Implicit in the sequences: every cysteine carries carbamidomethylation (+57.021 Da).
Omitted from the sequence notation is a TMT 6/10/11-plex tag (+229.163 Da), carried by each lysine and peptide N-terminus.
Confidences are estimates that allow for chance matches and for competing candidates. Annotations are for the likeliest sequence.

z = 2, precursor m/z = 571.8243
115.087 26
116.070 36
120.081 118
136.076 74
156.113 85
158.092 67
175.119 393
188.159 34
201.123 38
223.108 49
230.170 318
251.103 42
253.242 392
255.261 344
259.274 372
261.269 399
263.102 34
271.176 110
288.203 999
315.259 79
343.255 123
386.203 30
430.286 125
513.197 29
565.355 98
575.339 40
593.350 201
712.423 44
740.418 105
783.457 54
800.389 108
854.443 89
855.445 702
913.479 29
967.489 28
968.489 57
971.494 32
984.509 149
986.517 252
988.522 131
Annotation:
m/z 288.203: y2
m/z 855.445: b5
m/z 175.119: y1
m/z 230.170: intact tag
m/z 593.350: b3
m/z 430.286: b2
m/z 343.255: b1
m/z 120.081: F immonium
m/z 271.176: y2-NH3
m/z 800.389: y6
m/z 740.418: b4
m/z 565.355: a3
m/z 315.259: a1
m/z 136.076: Y immonium
m/z 158.092: y1-NH3
m/z 223.108: internal SY-CO
m/z 712.423: a4
m/z 251.103: internal SY
m/z 575.339: b3-H2O
m/z 263.102: internal FD
m/z 386.203: y3-NH3
m/z 513.197: internal SYFD
Candidates, best first:
#1 LSYFDIR (prob. 70%)
#2 ISYFDIR (prob. 30%)
The sequence fits with Ile and with Leu.

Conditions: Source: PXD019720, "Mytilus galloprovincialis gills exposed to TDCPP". Species sampled: Mytilus galloprovincialis. Mediterranean mussels were exposed for 7 and 28 days to seawater (control), an acetone solvent control, or 10 µg/L of the flame retardant TDCPP, and their gill proteomes were compared. Gill protein pools from the six treatments were labelled with TMT 6-plex, with one pool per treatment in each of three multiplexed experiments. Each experiment was split into eight high-pH reversed-phase fractions. Experimental condition: run type: fraction series; material: gills; mixed conditions: control, solvent control (acetone) and TDCPP 10 µg/L at 7 and 28 days; extract: high pH reversed-phase peptide fraction; fraction: fraction 6. Peptides were generated by digestion with trypsin. Acquisition instrument: LTQ Orbitrap Elite.